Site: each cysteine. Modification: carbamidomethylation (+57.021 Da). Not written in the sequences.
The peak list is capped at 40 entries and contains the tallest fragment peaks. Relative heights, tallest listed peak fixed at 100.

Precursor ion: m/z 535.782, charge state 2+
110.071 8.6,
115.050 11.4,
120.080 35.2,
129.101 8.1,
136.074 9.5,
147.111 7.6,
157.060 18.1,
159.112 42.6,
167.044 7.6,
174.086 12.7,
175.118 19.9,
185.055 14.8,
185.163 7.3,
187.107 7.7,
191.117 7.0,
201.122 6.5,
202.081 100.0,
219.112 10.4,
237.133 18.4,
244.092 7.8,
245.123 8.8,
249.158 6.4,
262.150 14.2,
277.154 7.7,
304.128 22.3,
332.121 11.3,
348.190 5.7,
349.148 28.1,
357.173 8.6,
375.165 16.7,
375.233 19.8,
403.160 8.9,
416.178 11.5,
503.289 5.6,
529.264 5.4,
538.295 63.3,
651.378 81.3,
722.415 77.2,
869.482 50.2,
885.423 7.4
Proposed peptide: SNFALYLSR
Reliability: confident, 99%
Modifications: none
Molecular formula: C49H75N13O14
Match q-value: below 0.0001
Measured neutral mass: 1069.549 Da
Fragment matches:
120.080  imm(F)
136.074  imm(Y)
174.086  a2
175.118  y1
185.055  b2-17
191.117  internal FA-28
201.122  internal LS
202.081  b2
219.112  internal FA
245.123  y2-17
249.158  internal LY-28
262.150  y2
277.154  internal LY
332.121  b3-17
348.190  internal ALY
349.148  b3
375.233  y3
403.160  b4-17
538.295  y4
651.378  y5
722.415  y6
869.482  y7

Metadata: Proteolysis: trypsin. Recorded with HCD fragmentation (instrument: Orbitrap Exploris 480).